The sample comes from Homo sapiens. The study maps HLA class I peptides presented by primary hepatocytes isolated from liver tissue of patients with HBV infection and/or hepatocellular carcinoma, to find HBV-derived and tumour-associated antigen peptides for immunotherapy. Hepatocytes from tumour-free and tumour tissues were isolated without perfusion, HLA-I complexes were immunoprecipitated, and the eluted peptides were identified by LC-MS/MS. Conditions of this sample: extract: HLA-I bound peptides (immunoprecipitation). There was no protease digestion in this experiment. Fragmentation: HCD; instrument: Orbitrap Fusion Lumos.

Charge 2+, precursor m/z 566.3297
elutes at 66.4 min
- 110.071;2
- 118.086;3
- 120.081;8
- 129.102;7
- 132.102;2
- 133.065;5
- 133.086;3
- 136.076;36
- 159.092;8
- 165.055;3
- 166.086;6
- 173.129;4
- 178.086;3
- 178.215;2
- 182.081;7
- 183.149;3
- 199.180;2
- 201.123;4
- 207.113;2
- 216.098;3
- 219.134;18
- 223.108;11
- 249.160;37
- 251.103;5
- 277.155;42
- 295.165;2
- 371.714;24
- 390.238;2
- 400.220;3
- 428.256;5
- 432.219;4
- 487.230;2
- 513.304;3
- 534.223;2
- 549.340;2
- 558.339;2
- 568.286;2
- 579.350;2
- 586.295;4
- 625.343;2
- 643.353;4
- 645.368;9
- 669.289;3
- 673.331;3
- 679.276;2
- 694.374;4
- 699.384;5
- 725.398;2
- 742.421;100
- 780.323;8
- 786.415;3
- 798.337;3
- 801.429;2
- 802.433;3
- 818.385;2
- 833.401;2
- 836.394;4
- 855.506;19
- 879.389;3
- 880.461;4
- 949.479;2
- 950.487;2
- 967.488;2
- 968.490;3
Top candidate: YLLPSGRINV
Assignment confidence: near certain, 99%
Not ruled out: none in contention
Modified residues: none; Error: +0.0 ppm; Matched intensity: 59%
Fragment annotation:
- 110.071;2 = n/a
- 118.086;3 = y(1)
- 120.081;8 = n/a
- 129.102;7 = n/a
- 132.102;2 = n/a
- 133.065;5 = n/a
- 133.086;3 = n/a
- 136.076;36 = Y immonium
- 159.092;8 = n/a
- 165.055;3 = n/a
- 166.086;6 = n/a
- 173.129;4 = n/a
- 178.086;3 = n/a
- 178.215;2 = n/a
- 182.081;7 = n/a
- 183.149;3 = n/a
- 199.180;2 = n/a
- 201.123;4 = n/a
- 207.113;2 = n/a
- 216.098;3 = n/a
- 219.134;18 = n/a
- 223.108;11 = n/a
- 249.160;37 = a(2)
- 251.103;5 = n/a
- 277.155;42 = b(2)
- 295.165;2 = n/a
- 371.714;24 = y(7)²⁺
- 390.238;2 = b(3)
- 400.220;3 = n/a
- 428.256;5 = y(8)²⁺
- 432.219;4 = n/a
- 487.230;2 = n/a
- 513.304;3 = n/a
- 534.223;2 = n/a
- 549.340;2 = n/a
- 558.339;2 = y(5)
- 568.286;2 = n/a
- 579.350;2 = n/a
- 586.295;4 = n/a
- 625.343;2 = internal PSGRIN
- 643.353;4 = n/a
- 645.368;9 = y(6)
- 669.289;3 = n/a
- 673.331;3 = n/a
- 679.276;2 = n/a
- 694.374;4 = n/a
- 699.384;5 = n/a
- 725.398;2 = y(7)-NH3
- 742.421;100 = y(7)
- 780.323;8 = n/a
- 786.415;3 = n/a
- 798.337;3 = n/a
- 801.429;2 = n/a
- 802.433;3 = n/a
- 818.385;2 = n/a
- 833.401;2 = n/a
- 836.394;4 = n/a
- 855.506;19 = y(8)
- 879.389;3 = n/a
- 880.461;4 = n/a
- 949.479;2 = n/a
- 950.487;2 = n/a
- 967.488;2 = n/a
- 968.490;3 = n/a